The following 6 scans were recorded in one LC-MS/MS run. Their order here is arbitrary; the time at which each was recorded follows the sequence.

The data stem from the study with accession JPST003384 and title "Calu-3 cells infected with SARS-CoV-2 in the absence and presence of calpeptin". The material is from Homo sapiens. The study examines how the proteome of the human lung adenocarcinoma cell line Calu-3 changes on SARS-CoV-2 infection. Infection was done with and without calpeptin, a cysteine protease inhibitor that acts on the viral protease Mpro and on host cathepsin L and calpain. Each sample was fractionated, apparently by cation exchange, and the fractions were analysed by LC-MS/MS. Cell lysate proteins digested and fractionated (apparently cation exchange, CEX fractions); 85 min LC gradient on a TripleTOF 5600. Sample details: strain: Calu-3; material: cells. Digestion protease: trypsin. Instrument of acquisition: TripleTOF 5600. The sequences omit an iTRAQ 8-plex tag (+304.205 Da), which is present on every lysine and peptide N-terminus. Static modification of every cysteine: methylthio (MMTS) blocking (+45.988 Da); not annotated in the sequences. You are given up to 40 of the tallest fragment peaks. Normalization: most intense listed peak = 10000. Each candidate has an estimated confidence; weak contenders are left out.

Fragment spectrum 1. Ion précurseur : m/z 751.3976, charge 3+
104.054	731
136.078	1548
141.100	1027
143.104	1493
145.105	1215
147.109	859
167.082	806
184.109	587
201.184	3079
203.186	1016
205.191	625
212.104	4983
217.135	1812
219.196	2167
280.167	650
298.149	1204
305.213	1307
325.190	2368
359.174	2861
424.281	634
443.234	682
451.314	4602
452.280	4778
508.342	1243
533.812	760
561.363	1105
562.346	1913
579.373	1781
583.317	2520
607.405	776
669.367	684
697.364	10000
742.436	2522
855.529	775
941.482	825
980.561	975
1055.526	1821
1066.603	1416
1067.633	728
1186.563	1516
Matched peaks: 451.314 = y1 +K | 579.373 = y2 +Q | 742.436 = y3 +Y | 855.529 = y4 +L | 1066.603 = y6 +PN | 533.812 = y6^2 | 452.280 = b1 +F | 583.317 = b2 +M | 697.364 = b3 +N | 941.482 = b5 +PF | 1055.526 = b6 +N | 1186.563 = b7 +M | 561.363 = y2-H2O | 562.346 = y2-NH3 | 424.281 = a1 | 669.367 = a3 | 212.104 = internal NP | 104.054 = M immonium | 136.078 = Y immonium | 305.213 = whole tag
Putative peptide: FMNPFNMPNLYQK 0.99
RT: 56.9 min

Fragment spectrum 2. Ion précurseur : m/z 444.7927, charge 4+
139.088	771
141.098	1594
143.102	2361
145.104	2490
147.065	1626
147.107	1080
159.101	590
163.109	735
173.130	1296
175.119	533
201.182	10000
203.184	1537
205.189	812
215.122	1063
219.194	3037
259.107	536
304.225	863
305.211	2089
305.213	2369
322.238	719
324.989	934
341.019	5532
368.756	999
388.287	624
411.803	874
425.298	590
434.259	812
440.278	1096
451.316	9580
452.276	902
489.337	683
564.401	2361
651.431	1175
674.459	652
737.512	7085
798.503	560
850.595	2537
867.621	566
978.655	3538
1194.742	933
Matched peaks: 451.316 = y1 +K | 564.401 = y2 +L | 651.431 = y3 +S | 798.503 = y4 +F | 737.512 = b1 +K | 850.595 = b2 +L | 978.655 = b3 +Q | 1194.742 = b5-H2O | 305.213 = whole tag
Putative peptide: KLQFSLK 0.99
RT: 39.6 min

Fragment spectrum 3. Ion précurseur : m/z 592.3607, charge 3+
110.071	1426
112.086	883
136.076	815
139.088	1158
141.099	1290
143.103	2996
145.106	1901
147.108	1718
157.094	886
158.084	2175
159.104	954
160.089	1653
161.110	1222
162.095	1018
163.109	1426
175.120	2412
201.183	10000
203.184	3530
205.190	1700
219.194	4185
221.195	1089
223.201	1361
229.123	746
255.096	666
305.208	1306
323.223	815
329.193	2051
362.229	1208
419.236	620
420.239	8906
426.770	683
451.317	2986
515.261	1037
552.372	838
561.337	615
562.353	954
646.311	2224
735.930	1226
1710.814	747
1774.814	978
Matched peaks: 451.317 = y1 +K | 552.372 = y2 +T | 420.239 = b1 +D | 426.770 = b2^2 +K
Putative peptide: DKLEETK 0.98
RT: 28.4 min

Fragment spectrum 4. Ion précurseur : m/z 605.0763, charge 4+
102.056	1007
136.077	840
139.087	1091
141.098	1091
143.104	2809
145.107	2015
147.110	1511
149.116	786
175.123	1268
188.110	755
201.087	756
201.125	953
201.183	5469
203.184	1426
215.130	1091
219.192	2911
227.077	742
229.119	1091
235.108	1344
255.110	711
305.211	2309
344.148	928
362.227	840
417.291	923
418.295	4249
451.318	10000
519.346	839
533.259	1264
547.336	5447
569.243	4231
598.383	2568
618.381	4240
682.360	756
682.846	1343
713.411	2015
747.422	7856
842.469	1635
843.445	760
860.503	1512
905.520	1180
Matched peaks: 451.318 = y1 +K | 598.383 = y2 +F | 713.411 = y3 +D | 842.469 = y4 +E | 418.295 = b1 +L | 547.336 = b2 +E | 618.381 = b3 +A | 747.422 = b4 +E | 860.503 = b5 +L | 519.346 = a2 | 201.087 = internal EA | 201.125 = internal VE-CO | 229.119 = internal VE | 102.056 = E immonium | 305.211 = whole tag
Putative peptide: LEAELGNM[+15.9949]QGLVEDFK 0.99
RT: 53.0 min

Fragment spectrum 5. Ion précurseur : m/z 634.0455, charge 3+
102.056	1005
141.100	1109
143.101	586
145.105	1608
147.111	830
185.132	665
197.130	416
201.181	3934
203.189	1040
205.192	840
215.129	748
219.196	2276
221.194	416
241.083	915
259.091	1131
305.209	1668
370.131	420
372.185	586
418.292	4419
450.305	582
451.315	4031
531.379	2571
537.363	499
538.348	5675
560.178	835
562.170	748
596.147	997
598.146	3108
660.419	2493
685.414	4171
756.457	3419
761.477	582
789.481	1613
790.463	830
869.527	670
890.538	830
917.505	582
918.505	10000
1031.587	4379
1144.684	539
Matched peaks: 451.315 = y1 +K | 538.348 = y2 +S | 685.414 = y3 +F | 756.457 = y4 +A | 869.527 = y5 +I | 418.292 = b1 +L | 531.379 = b2 +L | 660.419 = b3 +E | 918.505 = b5 +EE | 1031.587 = b6 +I | 1144.684 = b7 +I | 241.083 = internal EE-H2O | 259.091 = internal EE | 102.056 = E immonium | 305.209 = whole tag
Putative peptide: LLEEEIIAFSK 0.99
RT: 60.5 min

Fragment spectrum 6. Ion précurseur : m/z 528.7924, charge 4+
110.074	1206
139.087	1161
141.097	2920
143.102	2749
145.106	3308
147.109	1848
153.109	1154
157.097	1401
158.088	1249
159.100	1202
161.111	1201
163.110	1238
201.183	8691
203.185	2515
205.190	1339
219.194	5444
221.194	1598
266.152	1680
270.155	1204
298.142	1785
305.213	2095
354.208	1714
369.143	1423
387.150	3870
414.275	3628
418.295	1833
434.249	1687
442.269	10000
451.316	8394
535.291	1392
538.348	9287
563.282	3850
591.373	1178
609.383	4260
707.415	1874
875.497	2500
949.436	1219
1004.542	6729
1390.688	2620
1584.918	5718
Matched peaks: 451.316 = y1 +K | 538.348 = y2 +S | 609.383 = y3 +A | 442.269 = b1 +H | 707.415 = b4 +PPA | 354.208 = b4^2 | 875.497 = b6 +PA | 1004.542 = b7 +E | 1390.688 = b11 | 591.373 = y3-H2O | 414.275 = a1 | 387.150 = internal PSSD | 563.282 = internal PPAPAE | 305.213 = whole tag
Putative peptide: HPPAPAEPSSDLASK 0.99
RT: 31.1 min